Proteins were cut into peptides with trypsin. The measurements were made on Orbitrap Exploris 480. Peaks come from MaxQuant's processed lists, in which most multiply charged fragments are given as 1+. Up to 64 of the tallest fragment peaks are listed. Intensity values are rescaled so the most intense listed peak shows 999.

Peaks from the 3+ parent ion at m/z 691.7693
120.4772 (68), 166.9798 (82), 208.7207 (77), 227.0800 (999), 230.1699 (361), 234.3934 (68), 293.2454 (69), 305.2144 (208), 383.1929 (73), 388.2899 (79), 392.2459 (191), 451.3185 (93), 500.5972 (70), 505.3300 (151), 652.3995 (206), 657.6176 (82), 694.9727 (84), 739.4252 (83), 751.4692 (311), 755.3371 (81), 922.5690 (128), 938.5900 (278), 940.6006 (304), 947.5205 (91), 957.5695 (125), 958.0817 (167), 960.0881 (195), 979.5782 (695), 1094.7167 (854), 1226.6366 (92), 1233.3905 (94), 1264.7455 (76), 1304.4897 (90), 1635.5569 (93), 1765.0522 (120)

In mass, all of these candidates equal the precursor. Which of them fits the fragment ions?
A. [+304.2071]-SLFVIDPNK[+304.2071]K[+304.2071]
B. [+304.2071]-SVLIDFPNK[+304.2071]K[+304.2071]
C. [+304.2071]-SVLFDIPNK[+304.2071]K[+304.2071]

Answer: A
Matched b and y ions per candidate: 7 for A, 4 for B and 5 for C.

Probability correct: 0.99
Fragment matches:
451.32: y1
1094.72: y4
392.25: b1
505.33: b2
652.40: b3
751.47: b4
979.58: b6
305.21: whole tag